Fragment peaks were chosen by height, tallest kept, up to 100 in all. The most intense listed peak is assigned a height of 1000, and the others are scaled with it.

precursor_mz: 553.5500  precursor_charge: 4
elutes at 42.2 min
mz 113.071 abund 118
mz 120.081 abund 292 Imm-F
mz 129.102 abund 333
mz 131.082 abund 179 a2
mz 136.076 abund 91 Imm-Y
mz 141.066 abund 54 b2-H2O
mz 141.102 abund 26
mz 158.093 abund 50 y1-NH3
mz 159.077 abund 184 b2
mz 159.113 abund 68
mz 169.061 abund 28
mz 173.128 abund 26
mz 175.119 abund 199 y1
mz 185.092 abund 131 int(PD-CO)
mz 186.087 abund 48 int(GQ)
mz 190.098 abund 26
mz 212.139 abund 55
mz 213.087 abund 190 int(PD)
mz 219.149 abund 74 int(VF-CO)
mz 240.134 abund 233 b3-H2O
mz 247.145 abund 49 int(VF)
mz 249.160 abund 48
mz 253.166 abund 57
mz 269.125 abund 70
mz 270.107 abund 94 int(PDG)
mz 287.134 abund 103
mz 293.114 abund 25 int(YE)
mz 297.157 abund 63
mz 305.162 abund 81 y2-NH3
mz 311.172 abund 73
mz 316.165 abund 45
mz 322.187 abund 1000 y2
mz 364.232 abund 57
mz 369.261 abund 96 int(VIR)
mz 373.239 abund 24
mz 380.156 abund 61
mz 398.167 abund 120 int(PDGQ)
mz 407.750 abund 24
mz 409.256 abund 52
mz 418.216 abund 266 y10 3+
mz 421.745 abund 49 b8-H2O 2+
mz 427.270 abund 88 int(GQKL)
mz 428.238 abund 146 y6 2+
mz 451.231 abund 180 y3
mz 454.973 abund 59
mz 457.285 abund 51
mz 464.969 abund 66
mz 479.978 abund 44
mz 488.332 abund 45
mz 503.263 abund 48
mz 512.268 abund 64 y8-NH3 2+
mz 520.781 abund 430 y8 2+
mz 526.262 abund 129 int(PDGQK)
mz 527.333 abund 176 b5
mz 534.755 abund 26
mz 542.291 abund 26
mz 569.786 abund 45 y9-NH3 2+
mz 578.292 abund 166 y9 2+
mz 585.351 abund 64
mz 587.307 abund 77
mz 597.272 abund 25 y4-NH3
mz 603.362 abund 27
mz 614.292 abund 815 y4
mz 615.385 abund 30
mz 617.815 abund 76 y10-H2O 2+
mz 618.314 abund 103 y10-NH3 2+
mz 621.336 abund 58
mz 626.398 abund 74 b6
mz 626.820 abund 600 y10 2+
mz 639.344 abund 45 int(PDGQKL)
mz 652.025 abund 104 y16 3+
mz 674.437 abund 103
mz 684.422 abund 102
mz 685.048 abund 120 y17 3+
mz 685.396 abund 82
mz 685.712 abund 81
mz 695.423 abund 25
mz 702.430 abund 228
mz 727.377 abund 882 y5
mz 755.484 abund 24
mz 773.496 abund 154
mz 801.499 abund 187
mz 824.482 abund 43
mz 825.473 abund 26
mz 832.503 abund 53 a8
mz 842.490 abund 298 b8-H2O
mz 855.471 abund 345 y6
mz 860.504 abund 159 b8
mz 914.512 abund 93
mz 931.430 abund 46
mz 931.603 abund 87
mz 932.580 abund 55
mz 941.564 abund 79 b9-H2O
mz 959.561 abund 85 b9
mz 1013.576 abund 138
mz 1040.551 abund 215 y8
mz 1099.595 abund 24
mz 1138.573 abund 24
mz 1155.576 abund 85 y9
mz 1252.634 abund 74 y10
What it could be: {"GTVIRVFSVPDGQKLYEFR": "probable, 90%"}
Formula: C102H159N27O28 | Mass error: -6.3 ppm | Matched intensity: 72% | Protein: WD repeat domain phosphoinositide-interacting protein 1 (WIPI1, Q5MNZ9) | Protein's organism: Homo sapiens

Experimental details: Sample: Homo sapiens. Digestion of the proteins employed trypsin. These are HCD spectra.